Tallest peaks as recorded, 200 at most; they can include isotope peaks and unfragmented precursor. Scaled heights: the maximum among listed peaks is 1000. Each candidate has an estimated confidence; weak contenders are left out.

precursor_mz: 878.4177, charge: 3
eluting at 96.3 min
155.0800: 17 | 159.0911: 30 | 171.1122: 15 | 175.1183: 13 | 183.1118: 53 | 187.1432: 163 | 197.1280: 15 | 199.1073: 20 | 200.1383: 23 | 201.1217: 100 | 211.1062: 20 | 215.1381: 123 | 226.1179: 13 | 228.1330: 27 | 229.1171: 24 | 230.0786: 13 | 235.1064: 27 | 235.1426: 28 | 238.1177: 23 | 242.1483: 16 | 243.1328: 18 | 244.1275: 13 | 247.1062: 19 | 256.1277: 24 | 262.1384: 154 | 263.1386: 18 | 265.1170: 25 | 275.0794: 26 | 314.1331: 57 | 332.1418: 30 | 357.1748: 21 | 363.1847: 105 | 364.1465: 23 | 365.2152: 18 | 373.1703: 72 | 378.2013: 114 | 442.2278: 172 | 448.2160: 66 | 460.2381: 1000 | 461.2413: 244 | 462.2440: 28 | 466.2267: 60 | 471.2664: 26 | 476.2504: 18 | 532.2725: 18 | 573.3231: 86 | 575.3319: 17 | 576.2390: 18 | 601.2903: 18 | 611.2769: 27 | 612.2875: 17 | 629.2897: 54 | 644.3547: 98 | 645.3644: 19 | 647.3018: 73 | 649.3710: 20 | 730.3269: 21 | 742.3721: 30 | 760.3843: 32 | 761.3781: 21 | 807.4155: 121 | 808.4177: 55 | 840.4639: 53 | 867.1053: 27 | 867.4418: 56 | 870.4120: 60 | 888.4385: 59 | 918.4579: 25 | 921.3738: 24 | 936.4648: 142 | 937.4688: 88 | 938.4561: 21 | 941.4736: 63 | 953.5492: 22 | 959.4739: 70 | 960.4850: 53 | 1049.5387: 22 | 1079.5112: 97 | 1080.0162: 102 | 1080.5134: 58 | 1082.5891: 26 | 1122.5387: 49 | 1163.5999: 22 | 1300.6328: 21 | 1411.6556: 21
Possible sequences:
1. DIGPTYIQAYTSC[+57.0215]NIEYAIPTDK - 99%
Mods: carbamidomethylation on C13
Monoisotopic mass: 2632.2367 Da
Mass error: -2.1 ppm
Explained intensity: 74%
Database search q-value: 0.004
Order not fixed by the main ion series: D1-I2, G3-Y6, T11-C13, D22-K23
Annotation:
- GP internal, 155.0800
- IG internal, 171.1122
- PT internal, 199.1073
- NI-CO internal, 200.1383
- a(2), 201.1217
- b(2)-H2O, 211.1062
- IE-CO internal, 215.1381
- NI internal, 228.1330
- b(2), 229.1171
- AY internal, 235.1064
- GPT-H2O internal, 238.1177
- IQ internal, 242.1483
- IE internal, 243.1328
- y(2)-H2O, 244.1275
- TY-H2O internal, 247.1062
- GPT internal, 256.1277
- y(2), 262.1384
- y(2) 13C, 263.1386
- TY internal, 265.1170
- C[+57.0215]N internal, 275.0794
- PTD internal, 314.1331
- NIE internal, 357.1748
- y(3), 363.1847
- EYA internal, 364.1465
- TYI internal, 378.2013
- y(4)-H2O, 442.2278
- y(4), 460.2381
- y(4) 13C, 461.2413
- y(4) 13C2, 462.2440
- b(5)-H2O, 466.2267
- YIQA internal, 476.2504
- y(5), 573.3231
- b(6)-H2O, 629.2897
- y(6), 644.3547
- b(6), 647.3018
- b(7)-H2O, 742.3721
- b(7), 760.3843
- y(7), 807.4155
- y(7) 13C, 808.4177
- b(8), 888.4385
- y(8)-H2O, 918.4579
- y(8), 936.4648
- y(8) 13C, 937.4688
- b(9)-H2O, 941.4736
- b(9), 959.4739
- b(9) 13C, 960.4850
- y(9), 1049.5387
- b(10), 1122.5387
- y(10), 1163.5999

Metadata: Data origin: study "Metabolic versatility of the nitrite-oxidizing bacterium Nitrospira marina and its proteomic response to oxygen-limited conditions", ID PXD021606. The sample comes from Nitrospira marina Nb-295. Recorded for this sample: strain: Nb-295; material: cells. Digestion of the proteins employed trypsin. Tandem mass spectra were obtained on Q Exactive.